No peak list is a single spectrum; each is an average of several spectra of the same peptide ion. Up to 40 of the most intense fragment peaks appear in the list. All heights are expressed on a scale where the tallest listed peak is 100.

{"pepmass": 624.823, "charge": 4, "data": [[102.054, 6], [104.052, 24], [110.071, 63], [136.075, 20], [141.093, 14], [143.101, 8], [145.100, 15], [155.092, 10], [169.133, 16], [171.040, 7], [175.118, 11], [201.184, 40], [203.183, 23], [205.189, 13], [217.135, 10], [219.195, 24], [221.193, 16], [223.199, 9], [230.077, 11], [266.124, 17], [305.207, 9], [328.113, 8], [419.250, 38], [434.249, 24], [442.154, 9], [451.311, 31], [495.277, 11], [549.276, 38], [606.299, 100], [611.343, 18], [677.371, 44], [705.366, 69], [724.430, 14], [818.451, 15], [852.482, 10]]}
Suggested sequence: (+304.21)-EDGVIMNDETVHQLC(+57.02)K(+304.21)
Certainty: 99%
Other possibilities: -
Mods: an iTRAQ 8-plex tag on the N-terminus, carbamidomethylation on C15 and an iTRAQ 8-plex tag on K16 | Molecular formula: C91[13C]14H174N28[15N]2O35S2 | Calculated mass: 2495.2610 Da | Intensity explained: 63% | Order taken from the database: M6-V11
Assigned peaks: 102.05 = Imm-E, 104.05 = Imm-M, 110.07 = Imm-H, 230.08 = internal-ND, 266.12 = internal-HQ, 305.21 = tag ion, 434.25 = b1+, 451.31 = y1+, 495.28 = y5++, 549.28 = b2+, 606.30 = b3+, 611.34 = y2+, 677.37 = a4+, 705.37 = b4+, 724.43 = y3+, 818.45 = b5+, 852.48 = y4+

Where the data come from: Organism(s): Arabidopsis thaliana. Fragmentation used: HCD.